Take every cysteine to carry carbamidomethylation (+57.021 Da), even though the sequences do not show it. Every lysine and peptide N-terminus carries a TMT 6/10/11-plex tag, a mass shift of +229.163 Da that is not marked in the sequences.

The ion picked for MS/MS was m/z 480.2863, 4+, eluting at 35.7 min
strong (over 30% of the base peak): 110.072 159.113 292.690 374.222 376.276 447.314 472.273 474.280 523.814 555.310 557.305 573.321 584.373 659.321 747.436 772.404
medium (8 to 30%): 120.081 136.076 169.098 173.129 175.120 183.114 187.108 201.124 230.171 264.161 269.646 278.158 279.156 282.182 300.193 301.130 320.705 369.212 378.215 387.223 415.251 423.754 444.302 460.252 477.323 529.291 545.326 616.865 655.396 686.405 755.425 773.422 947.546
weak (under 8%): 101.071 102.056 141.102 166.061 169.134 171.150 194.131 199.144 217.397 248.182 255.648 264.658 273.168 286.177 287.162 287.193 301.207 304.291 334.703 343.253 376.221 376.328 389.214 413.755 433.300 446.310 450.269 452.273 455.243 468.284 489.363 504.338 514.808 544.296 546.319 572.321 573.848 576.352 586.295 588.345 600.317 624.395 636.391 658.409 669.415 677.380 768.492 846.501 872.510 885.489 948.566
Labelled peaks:
ion	m/z
y1+	376.28
y2+	447.31
y3+	584.37
y3++	292.69
y4+	747.44
y4++	374.22
y5+	846.50
y5++	423.75
y6+	947.55
y6++	474.28
y7++	523.81
y9++	616.87
b1+	287.19
b2+	415.25
b3+	472.27
b4+	573.32
b5+	686.41
b7+	872.51
y7-H2O++	514.81
b3-NH3+	455.24
b4-H2O+	555.31
b6-H2O+	755.43
a4+	545.33
a5+	658.41
internal-SV-CO	159.11
internal-SV-H2O	169.10
internal-VV-CO	171.15
internal-LS-CO	173.13
internal-LS-H2O	183.11
internal-SV	187.11
internal-VV	199.14
internal-LS	201.12
internal-LSV-H2O	282.18
internal-SVV	286.18
internal-LSV	300.19
internal-YH	301.13
internal-SVVT	387.22
Imm-Q	101.07
Imm-H	110.07
Imm-Y	136.08
intact tag	230.17
Best hit: GQGTLSVVTVYHAK
Match confidence: 0.99
Alternative assignments: none close
Matched intensity: 61%
Precursor neutral mass: 1917.116 Da

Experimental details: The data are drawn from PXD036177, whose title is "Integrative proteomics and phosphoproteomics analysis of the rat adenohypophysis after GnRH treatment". organism=Rattus norvegicus. Sample details: material: adenohypophysis; multiplexed conditions: negative control and GnRH (gonadorelin) treated. Protease: trypsin. Measured on Q Exactive HF (HCD).